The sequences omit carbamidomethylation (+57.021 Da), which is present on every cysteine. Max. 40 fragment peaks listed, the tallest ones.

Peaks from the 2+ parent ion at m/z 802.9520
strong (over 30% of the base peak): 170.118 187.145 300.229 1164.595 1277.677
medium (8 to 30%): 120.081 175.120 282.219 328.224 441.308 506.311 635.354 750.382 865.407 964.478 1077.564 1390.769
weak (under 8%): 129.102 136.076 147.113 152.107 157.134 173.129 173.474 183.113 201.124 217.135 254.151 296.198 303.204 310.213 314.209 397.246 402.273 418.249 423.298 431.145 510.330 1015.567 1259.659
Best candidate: K[hydroxyisobutyryl]LLSLVDDEAFIR
Confidence in the match: 90%
PTMs: hydroxyisobutyrylation on K1
Chemical formula: C73H121N17O23
Monoisotopic mass: 1603.8821 Da
Precursor error: +4.6 ppm
Explained intensity: 83%
Bonds covered: 10 of 12
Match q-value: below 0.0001
Protein's organism: Mus musculus
Measured neutral mass: 1603.889 Da
Residues the ladder does not order: A10-I12
Assigned peaks:
ion	m/z
a2	300.229
y11	1277.677
y10	1164.595
a1	187.145
y8	964.478
b3	441.308
b2	328.224
y5	635.354
y6	750.382
y7	865.407
y9	1077.564
Imm-F	120.081
y1	175.120
y4	506.311
y12	1390.769
LS internal	201.124
b4-H2O	510.330
LLS-H2O internal	296.198
LS-CO internal	173.129
b3-H2O	423.298
LS-H2O internal	183.113
y11-H2O	1259.659
DDEA internal	431.145
LLS internal	314.209
b2-H2O	310.213
y3-NH3	418.249

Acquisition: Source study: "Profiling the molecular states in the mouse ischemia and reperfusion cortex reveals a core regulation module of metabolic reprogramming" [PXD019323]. The sample material stems from Mus musculus. Proteolysis: trypsin. Instrument: Q Exactive Plus; fragmentation: HCD.